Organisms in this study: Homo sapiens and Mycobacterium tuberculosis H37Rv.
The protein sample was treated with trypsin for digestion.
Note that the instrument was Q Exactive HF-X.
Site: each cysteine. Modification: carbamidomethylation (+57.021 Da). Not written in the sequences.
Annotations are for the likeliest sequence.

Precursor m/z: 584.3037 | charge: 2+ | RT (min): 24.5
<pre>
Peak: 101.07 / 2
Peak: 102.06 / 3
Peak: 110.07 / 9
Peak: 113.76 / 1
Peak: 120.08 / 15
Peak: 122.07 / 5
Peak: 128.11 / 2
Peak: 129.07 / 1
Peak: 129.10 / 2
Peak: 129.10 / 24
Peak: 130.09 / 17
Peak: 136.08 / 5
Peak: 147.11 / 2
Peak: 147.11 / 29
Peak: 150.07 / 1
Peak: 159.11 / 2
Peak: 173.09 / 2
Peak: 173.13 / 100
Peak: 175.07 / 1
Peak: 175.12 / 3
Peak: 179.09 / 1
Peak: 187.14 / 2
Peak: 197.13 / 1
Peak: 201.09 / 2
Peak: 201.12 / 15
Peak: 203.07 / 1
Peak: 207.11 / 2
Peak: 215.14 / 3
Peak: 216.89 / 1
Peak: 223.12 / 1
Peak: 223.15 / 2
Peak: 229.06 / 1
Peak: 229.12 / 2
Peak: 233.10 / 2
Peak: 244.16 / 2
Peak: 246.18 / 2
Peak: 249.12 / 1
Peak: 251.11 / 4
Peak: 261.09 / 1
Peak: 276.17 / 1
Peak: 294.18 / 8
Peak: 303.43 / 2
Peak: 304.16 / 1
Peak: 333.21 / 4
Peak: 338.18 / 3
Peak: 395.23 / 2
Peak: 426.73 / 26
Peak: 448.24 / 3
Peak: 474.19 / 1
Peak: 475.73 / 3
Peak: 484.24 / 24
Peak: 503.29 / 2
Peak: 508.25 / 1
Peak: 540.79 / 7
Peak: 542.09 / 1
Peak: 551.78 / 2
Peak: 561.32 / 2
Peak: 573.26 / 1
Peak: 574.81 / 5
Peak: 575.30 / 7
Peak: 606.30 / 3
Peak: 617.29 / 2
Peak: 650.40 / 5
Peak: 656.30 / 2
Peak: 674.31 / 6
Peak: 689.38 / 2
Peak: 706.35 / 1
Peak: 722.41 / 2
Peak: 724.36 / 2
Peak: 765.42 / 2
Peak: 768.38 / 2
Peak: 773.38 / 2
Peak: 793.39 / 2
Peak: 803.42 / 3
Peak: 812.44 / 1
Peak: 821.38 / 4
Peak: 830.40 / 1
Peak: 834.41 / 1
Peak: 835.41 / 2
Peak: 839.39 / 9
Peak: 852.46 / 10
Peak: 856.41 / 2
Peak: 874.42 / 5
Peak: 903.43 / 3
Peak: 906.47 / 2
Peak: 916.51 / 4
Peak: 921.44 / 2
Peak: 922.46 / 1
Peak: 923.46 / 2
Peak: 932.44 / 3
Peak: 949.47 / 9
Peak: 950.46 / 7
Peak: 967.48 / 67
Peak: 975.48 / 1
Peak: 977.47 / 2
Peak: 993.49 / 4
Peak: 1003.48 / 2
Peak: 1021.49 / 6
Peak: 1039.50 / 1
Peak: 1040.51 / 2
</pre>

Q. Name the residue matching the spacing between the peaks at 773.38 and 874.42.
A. Measured gap 101.04 versus residue mass 101.05: a match to threonine (T).

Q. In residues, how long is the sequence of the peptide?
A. Number of residues: 10.

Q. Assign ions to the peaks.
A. 147.11 y1 | 294.18 y2 | 395.23 y3 | 650.40 y5 | 765.42 y6 | 852.46 y7 | 426.73 y7++ | 967.48 y8 | 484.24 y8++ | 540.79 y9++ | 201.12 b2 | 674.31 b6 | 773.38 b7 | 874.42 b8 | 1021.49 b9 | 129.10 y1-H2O | 130.09 y1-NH3 | 276.17 y2-H2O | 949.47 y8-H2O | 950.46 y8-NH3 | 475.73 y8-NH3++ | 656.30 b6-H2O | 856.41 b8-H2O | 1003.48 b9-H2O | 173.13 a2 | 993.49 a9 | 575.30 prec-H2O++ | 175.07 internal N(+0.98)S-CO | 203.07 internal N(+0.98)S | 229.12 internal LN(+0.98) | 249.12 internal TF | 474.19 internal N(+0.98)SDR | 120.08 immonium F

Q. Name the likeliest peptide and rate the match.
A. SLN(+0.98)SDRVTFK - near certain, 99%